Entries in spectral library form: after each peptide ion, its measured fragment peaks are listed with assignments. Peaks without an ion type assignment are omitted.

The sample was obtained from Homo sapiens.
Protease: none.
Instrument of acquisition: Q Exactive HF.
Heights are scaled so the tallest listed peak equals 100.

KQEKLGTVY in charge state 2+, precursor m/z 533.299
84.081 ... 100 immonium K-NH3
182.082 ... 31 y1
86.097 ... 21 immonium L/I
136.076 ... 21 immonium Y
856.527 ... 16 a8
937.494 ... 12 y8
240.135 ... 11 b2-NH3
809.439 ... 9 y7
281.149 ... 9 y2
84.045 ... 8 immonium E-H2O
74.061 ... 7 immonium T
101.071 ... 6 immonium Q
785.449 ... 6 b7
627.382 ... 5 b5
524.785 ... 5 precursor-NH3++
920.472 ... 5 y8-NH3
239.150 ... 5 b2-H2O
767.437 ... 5 b7-H2O
386.203 ... 4 b3
514.299 ... 4 b4
102.055 ... 4 immonium E
884.513 ... 4 b8
680.396 ... 4 y6
919.492 ... 3 y8-H2O
How sure: 0.99

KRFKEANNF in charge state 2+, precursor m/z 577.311
1153.614 ... 100 precursor
988.538 ... 20 b8
874.492 ... 12 b7
971.514 ... 8 b8-NH3
857.468 ... 6 b7-NH3
760.448 ... 4 b6
568.306 ... 3 precursor-H2O++
84.082 ... 3 immonium K-NH3
120.081 ... 3 immonium F
560.367 ... 3 b4
689.412 ... 2 b5
280.130 ... 2 y2
166.087 ... 1 y1
263.103 ... 1 y2-NH3
How sure: 0.99

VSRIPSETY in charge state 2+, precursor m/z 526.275
769.420 ... 100 b7
182.081 ... 86 y1
136.076 ... 41 immonium Y
283.129 ... 39 y2
74.061 ... 39 immonium T
870.469 ... 38 b8
741.423 ... 18 a7
456.292 ... 17 b4
640.376 ... 17 b6
852.457 ... 13 b8-H2O
343.209 ... 12 b3
415.183 ... 9 PSET internal
102.056 ... 8 immonium E
86.097 ... 7 immonium L/I
159.113 ... 6 a2
How sure: 0.99

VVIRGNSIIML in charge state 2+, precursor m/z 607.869
952.596 ... 100 b9
839.512 ... 76 b8
86.097 ... 44 immonium L/I
924.600 ... 32 a9
104.053 ... 29 immonium M
263.143 ... 27 y2
811.517 ... 24 a8
726.428 ... 22 b7
1083.634 ... 9 b10
525.353 ... 6 b5
708.418 ... 5 b7-H2O
245.132 ... 5 y2-H2O
132.102 ... 4 y1
821.501 ... 4 b8-H2O
1016.597 ... 3 y9
201.123 ... 2 SI internal
171.150 ... 2 a2
822.487 ... 2 b8-NH3
199.145 ... 1 b2
698.432 ... 1 a7
183.113 ... 1 SI-H2O internal
How sure: 0.99

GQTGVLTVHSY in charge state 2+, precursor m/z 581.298
186.088 ... 100 b2
406.172 ... 98 y3
86.097 ... 75 immonium L/I
719.371 ... 72 y6
169.061 ... 64 b2-NH3
976.506 ... 56 y9
875.458 ... 44 y8
136.076 ... 44 immonium Y
84.045 ... 27 immonium Q-NH3
606.288 ... 26 y5
182.081 ... 22 y1
425.214 ... 19 b5-H2O
270.109 ... 18 b3-NH3
451.268 ... 16 LTVH internal
101.071 ... 16 immonium Q
287.135 ... 15 b3
505.239 ... 14 y4
258.145 ... 14 TGV internal
240.133 ... 13 TGV-H2O internal
How sure: 0.99